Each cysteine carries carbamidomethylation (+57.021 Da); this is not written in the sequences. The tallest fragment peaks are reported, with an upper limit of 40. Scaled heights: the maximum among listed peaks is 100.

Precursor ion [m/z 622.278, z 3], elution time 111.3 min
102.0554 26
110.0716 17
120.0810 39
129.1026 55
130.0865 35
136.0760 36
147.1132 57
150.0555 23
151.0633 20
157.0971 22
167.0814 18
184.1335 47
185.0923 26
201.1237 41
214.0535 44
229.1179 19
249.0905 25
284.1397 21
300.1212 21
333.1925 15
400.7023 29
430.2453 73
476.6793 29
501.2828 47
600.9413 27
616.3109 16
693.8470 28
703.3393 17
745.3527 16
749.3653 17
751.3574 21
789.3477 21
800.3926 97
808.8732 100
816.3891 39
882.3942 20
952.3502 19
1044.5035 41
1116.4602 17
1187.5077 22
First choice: TM[Oxidation]DDMGREIPSDAPWK
Confidence: 99%
PTMs: oxidation on M2; Elemental formula: C78H121N21O28S2; Matched intensity: 60%; Cleavages seen: 12 of 15; Source protein: Amine oxidase [flavin-containing] B (MAOB, P27338); Protein's organism: Homo sapiens; Measured neutral mass: 1863.812 Da; Order not shown by the fragments: M5-E8
Fragment ions:
102.0554 → E immonium
129.1026 → y1-H2O
130.0865 → y1-NH3
147.1132 → y1
185.0923 → b2-CH4SO
249.0905 → b2
284.1397 → internal-PW
300.1212 → b3-CH4SO
333.1925 → y2
400.7023 → y7²⁺
430.2453 → y3
476.6793 → b8²⁺
501.2828 → y4
616.3109 → y5
693.8470 → y12²⁺
703.3393 → y6
751.3574 → y13²⁺
800.3926 → y7
808.8732 → y14²⁺
882.3942 → y15²⁺
952.3502 → b8

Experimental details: The sample material stems from Homo sapiens. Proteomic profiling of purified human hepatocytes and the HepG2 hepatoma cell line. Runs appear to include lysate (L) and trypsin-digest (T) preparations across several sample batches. Recorded for this sample: method: Q Exactive, LC-MS/MS. Proteins were digested with trypsin. Fragmented using HCD.